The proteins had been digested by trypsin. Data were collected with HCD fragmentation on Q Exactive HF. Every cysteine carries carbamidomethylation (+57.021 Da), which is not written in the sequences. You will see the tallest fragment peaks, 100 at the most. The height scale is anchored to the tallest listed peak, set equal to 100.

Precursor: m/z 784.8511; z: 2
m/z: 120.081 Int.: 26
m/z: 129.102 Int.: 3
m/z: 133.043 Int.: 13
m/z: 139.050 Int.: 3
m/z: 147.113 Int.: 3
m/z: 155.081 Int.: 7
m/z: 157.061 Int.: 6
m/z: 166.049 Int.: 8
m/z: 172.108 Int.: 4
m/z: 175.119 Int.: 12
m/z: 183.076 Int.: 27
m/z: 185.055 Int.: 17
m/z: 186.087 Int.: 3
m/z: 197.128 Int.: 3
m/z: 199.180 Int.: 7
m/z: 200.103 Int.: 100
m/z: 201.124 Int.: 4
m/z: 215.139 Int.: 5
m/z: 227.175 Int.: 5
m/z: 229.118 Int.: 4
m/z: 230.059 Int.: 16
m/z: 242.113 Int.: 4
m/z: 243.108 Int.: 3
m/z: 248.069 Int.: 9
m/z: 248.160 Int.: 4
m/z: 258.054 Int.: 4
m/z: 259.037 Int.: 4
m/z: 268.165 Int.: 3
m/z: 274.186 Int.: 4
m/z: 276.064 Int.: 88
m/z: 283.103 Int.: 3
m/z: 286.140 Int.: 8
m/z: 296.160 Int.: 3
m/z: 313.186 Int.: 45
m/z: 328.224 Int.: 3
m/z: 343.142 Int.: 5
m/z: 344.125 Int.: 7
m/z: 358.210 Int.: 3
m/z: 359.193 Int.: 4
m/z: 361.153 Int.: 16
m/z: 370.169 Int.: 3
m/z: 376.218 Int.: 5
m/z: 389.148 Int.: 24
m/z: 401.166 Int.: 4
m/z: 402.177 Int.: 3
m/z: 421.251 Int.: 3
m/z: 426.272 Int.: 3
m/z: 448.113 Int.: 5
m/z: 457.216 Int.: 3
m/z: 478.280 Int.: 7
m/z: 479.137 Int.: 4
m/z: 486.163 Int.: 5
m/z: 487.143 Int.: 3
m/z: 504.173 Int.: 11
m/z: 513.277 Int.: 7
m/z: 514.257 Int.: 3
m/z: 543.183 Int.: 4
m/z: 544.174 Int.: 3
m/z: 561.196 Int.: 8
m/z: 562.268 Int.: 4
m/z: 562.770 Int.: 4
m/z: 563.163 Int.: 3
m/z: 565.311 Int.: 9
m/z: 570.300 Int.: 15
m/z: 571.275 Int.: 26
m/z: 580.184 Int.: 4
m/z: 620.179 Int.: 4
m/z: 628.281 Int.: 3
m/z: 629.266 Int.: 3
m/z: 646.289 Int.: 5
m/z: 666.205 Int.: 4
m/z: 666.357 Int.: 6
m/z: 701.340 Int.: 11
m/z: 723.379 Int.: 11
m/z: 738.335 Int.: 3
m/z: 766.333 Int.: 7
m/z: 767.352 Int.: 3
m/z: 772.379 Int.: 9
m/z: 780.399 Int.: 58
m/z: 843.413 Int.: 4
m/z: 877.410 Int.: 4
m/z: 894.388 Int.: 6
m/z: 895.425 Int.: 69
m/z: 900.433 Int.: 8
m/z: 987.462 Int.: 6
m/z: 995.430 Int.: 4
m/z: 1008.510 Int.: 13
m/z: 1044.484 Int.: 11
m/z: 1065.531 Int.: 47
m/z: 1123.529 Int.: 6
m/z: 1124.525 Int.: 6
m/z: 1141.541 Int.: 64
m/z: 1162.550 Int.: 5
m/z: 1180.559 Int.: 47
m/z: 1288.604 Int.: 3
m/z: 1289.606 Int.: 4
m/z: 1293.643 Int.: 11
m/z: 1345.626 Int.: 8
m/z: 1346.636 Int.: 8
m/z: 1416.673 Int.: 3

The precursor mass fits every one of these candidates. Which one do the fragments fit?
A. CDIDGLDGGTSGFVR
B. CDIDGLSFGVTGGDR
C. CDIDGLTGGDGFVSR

Candidate A. The counts of b and y ions that match are 17 for A, 10 for B and 11 for C.

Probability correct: 99%
Peak annotations: 120.081 = imm(F), 133.043 = a1, 175.119 = y1, 201.124 = internal-DI-CO, 229.118 = internal-DI, 248.069 = a2, 258.054 = b2-H2O, 274.186 = y2, 276.064 = b2, 286.140 = internal-IDG, 361.153 = a3, 389.148 = b3, 401.166 = internal-DIDG, 421.251 = y3, 478.280 = y4, 486.163 = b4-H2O, 504.173 = b4, 543.183 = b5-H2O, 561.196 = b5, 565.311 = y5, 666.357 = y6, 723.379 = y7, 780.399 = y8, 877.410 = y9-H2O, 895.425 = y9, 1008.510 = y10, 1065.531 = y11, 1162.550 = y12-H2O, 1180.559 = y12, 1293.643 = y13